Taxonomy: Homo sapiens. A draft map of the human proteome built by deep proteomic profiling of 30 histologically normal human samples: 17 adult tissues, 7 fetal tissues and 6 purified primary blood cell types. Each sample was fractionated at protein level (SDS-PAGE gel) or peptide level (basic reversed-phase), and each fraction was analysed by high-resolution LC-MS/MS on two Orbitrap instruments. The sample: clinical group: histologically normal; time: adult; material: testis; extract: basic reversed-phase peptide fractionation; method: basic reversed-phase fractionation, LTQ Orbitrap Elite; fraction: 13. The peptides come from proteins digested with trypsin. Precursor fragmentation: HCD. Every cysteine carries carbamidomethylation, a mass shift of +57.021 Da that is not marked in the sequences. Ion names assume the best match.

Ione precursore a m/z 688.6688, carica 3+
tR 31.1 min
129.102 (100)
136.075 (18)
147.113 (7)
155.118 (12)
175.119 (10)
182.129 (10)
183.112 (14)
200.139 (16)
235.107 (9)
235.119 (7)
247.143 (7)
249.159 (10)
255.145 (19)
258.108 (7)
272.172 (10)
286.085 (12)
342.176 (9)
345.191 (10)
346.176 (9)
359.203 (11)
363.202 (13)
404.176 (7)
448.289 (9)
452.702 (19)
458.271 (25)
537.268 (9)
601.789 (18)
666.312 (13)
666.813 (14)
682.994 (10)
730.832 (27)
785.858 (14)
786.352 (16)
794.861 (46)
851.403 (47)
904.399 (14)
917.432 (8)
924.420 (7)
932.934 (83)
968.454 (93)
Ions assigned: {"immonium Y": 136.075, "y1+": 175.119, "b2-H2O+": 182.129, "b2-NH3+": 183.112, "b2+": 200.139, "int AY": 235.107, "y2-NH3+": 255.145, "int QE": 258.108, "y2+": 272.172, "y3-NH3+": 342.176, "b3-H2O+": 345.191, "b3-NH3+": 346.176, "y3+": 359.203, "b3+": 363.202, "y4+": 458.271, "y9++": 537.268, "y10++": 601.789, "y11++": 666.312, "y11++ M+1": 666.813, "precursor-NH3+++": 682.994, "y12++": 730.832, "y13-H2O++": 785.858, "y13-NH3++": 786.352, "y13++": 794.861, "y14++": 851.403, "y8+": 917.432, "y15-NH3++": 924.420, "y15++": 932.934, "y16++": 968.454}
Sequence: KAYLQEEERENSEVSPR (0.99)
Formula: C86H138N26O33
Bonds covered: 13 of 16
Organism: Homo sapiens
Residues the ladder does not order: E10-E13